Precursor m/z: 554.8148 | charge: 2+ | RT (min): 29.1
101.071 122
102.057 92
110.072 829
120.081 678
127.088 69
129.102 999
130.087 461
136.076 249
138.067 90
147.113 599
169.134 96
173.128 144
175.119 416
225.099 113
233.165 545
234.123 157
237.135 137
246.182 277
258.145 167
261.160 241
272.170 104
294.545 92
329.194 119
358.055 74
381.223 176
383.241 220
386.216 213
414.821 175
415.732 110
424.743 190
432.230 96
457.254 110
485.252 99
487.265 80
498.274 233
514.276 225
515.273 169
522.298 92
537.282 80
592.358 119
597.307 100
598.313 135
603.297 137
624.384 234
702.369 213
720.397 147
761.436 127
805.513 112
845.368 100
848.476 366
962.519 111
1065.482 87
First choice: IFSHLQHVK
How sure: very strong, 99%
Modifications: none
Elemental formula: C52H81N15O12
Mass error: -3.5 ppm
Intensity explained: 65%
Protein: Carbonic anhydrase 12 (CA12, O43570)
Location: 186-194
Protein's organism: Homo sapiens
Residues the ladder does not order: L5-Q6
Peak labels:
101.07,Imm-Q
110.07,Imm-H
120.08,Imm-F
129.10,y1-H2O
130.09,y1-NH3
147.11,y1
225.10,internal SH
233.17,a2
234.12,b4-H2O²⁺
237.14,internal HV
246.18,y2
261.16,b2
381.22,y6²⁺
383.24,y3
415.73,y7-H2O²⁺
424.74,y7²⁺
432.23,b7²⁺
457.25,a4
485.25,b4
498.27,y8²⁺
624.38,y5
761.44,y6
848.48,y7
962.52,b8

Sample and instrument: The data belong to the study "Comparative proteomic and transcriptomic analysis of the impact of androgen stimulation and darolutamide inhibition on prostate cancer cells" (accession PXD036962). Taxonomy: Homo sapiens. VCaP cells lysed in 5% SDS, trypsin digestion (S-trap), high-pH reverse phase fractionation into 6 fractions, 2 h nanoLC-MS/MS on Q Exactive Plus, label-free quantification with MaxQuant. Recorded for this sample: strain: VCaP; material: prostate cancer cell line. Protease used: trypsin. For these measurements the instrument was Q Exactive Plus and fragmentation was done by HCD.